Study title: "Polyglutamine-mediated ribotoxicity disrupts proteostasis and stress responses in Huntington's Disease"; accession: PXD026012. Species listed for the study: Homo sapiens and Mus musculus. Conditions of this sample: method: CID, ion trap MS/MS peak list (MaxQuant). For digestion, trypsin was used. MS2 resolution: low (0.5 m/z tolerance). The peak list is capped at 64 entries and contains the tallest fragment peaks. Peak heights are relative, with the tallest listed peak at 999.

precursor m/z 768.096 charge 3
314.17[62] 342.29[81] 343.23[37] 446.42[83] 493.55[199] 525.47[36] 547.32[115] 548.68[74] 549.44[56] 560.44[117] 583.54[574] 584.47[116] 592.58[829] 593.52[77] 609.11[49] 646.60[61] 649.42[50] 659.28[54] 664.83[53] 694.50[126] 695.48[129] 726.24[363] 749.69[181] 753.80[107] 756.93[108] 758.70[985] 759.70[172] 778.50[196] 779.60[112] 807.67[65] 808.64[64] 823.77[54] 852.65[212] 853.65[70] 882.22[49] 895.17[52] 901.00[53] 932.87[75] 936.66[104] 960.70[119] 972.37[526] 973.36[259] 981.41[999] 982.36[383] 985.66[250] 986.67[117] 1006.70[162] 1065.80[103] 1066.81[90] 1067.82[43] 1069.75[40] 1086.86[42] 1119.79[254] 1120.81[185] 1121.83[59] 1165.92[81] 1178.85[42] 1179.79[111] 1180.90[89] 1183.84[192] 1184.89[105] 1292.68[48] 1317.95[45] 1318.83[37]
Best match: [Carbamyl]-ANIPWKVPGLPTPIENMILR (0.35)
Interpreted peaks:
* 646.60 = y5
* 985.66 = y8
* 493.55 = y8²⁺
* 1086.86 = y9
* 1183.84 = y10
* 592.58 = y10²⁺
* 726.24 = y13²⁺
* 932.87 = y16²⁺
* 981.41 = y17²⁺
* 342.29 = b3
* 852.65 = b7
* 1006.70 = b9
* 1119.79 = b10
* 609.11 = b11²⁺
* 1317.95 = b12
* 1069.75 = y9-NH3
* 583.54 = y10-H2O²⁺
* 972.37 = y17-H2O²⁺
* 560.44 = b10²⁺ or y15³⁺
* 853.65 = b7 iso1
* 986.67 = y8 iso1
* 1120.81 = b10 iso1
* 1184.89 = y10 iso1
* 1318.83 = b12 iso1